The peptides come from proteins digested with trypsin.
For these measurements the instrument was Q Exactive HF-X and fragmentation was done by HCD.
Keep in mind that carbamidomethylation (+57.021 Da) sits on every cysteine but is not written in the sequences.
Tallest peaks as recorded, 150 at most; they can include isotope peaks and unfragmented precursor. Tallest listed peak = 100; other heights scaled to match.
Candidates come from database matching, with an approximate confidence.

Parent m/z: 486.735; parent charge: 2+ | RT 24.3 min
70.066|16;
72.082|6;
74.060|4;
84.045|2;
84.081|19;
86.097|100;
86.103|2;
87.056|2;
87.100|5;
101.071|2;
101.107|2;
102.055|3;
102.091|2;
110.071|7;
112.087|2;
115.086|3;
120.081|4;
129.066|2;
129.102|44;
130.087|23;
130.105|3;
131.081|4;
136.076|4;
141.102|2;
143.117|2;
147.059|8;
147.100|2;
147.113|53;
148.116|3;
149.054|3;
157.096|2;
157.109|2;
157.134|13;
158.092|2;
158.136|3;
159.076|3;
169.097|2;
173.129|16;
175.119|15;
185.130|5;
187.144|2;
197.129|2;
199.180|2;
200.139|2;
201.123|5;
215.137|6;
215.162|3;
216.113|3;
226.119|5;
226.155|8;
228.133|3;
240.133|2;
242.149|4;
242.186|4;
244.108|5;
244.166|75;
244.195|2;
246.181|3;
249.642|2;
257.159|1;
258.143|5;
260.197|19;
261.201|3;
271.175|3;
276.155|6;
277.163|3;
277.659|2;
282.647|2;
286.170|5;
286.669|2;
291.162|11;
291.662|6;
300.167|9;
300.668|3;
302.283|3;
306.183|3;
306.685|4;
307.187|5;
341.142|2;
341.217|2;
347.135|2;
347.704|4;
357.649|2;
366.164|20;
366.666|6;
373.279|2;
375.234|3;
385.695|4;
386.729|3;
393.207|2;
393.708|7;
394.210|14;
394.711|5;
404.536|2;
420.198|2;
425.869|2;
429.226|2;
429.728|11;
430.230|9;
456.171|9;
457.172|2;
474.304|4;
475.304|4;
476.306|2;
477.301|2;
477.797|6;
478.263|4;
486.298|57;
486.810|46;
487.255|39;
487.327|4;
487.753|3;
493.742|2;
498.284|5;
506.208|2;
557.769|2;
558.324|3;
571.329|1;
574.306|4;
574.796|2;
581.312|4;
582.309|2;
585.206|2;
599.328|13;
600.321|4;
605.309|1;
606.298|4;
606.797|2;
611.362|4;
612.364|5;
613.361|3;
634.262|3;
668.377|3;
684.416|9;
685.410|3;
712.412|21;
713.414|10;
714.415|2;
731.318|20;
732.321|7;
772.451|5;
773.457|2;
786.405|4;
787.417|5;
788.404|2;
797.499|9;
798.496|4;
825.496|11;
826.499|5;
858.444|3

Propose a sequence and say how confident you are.
AGLPQDDEK
How sure: 99%
Other possibilities: none found

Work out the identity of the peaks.
70.066 is immonium P | 84.045 is immonium E-H2O | 84.081 is immonium K-NH3 | 86.097 is immonium L/I | 87.100 is immonium L/I M+1 | 101.071 is a2 | 101.107 is immonium K | 102.055 is immonium E | 129.066 is b2 | 129.102 is y1-H2O | 130.087 is y1-NH3 | 130.105 is y1-H2O M+1 | 147.113 is y1 | 148.116 is y1 M+1 | 242.149 is b3 | 258.143 is y2-H2O | 276.155 is y2 | 341.142 is internal-PQD | 357.649 is y6-NH3(2+) | 366.164 is y6(2+) | 366.666 is y6(2+) M+1 | 456.171 is internal-PQDD | 457.172 is internal-PQDD M+1 | 506.208 is y4 | 634.262 is y5 | 731.318 is y6 | 732.321 is y6 M+1

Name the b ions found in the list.
b2 and b3.